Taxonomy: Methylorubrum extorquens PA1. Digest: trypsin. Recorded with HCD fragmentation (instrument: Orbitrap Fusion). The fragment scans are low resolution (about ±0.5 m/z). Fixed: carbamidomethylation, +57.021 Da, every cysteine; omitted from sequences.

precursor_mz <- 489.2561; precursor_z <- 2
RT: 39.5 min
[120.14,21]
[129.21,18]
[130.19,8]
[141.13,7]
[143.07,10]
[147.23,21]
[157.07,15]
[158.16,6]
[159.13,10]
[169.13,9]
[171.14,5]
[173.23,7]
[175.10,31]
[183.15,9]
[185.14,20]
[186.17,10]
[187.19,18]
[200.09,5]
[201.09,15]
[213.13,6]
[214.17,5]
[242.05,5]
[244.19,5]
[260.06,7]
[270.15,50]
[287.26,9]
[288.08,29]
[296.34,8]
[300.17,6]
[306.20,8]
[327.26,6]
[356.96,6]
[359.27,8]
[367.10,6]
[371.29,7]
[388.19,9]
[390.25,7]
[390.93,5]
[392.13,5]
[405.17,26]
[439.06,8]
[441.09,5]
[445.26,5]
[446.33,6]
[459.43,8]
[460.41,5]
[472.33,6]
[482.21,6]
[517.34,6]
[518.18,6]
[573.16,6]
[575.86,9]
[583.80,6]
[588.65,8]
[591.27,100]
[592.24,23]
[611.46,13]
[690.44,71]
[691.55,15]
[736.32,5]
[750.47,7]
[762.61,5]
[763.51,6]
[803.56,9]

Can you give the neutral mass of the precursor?
By the relation M = (m/z − 1.00728) × 2, M is 976.498 Da.

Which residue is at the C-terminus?
That is arginine (R).

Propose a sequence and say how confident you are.
1. SSIVWTER, 99%

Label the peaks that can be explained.
405.17	y3
591.27	y4
690.44	y5
288.08	b3
388.19	y3-NH3
270.15	b3-H2O
147.23	a2
260.06	a3
359.27	a4
157.07	b2-H2O or y1-H2O
175.10	y1 or b2
287.26	y4-H2O²⁺ or y2-NH3
803.56	y6 or b7
159.13	Imm-W
592.24	y4 13C
691.55	y5 13C

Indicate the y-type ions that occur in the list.
y3, y4 and y5.

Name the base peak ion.
The ion y4 gives the peak at m/z 591.27; it corresponds to the last 4 residues (WTER), charge 1+.